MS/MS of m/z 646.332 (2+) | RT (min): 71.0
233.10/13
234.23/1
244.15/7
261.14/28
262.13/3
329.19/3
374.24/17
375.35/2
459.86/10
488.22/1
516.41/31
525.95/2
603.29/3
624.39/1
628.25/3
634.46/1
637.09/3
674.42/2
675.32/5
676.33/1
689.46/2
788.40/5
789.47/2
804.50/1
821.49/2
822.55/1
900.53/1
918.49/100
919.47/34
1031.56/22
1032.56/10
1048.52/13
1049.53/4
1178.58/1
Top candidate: IFLPFADEDPK 0.99
PTMs: none
Calculated monoisotopic mass: 1290.6496 Da
Order not shown by the fragments: I1-F2, P4-A6, E8-D9, P10-K11
Peak annotations: 233.10: a2, 244.15: y2, 261.14: b2, 374.24: b3, 375.35: b3 isotope, 459.86: y8²⁺, 516.41: y9²⁺, 603.29: y5, 689.46: b6, 804.50: b7, 918.49: y8, 919.47: y8 isotope, 1031.56: y9, 1032.56: y9 isotope, 1048.52: b9, 1049.53: b9 isotope

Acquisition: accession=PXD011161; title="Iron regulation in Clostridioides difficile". Sample origin: Clostridioides difficile 050-P50-2011. Sample details: material: cells (cytoplasmic proteome); genotype: wild type; treatment: high iron; dose: 15 µM iron; time: exponential growth phase; medium: Clostridium difficile minimal medium (CDMM). Proteins were subjected to digestion with trypsin. Fragmentation was carried out by CID, with LTQ Orbitrap Elite as the instrument. Fragment masses are of low resolution, good to about 0.5 m/z.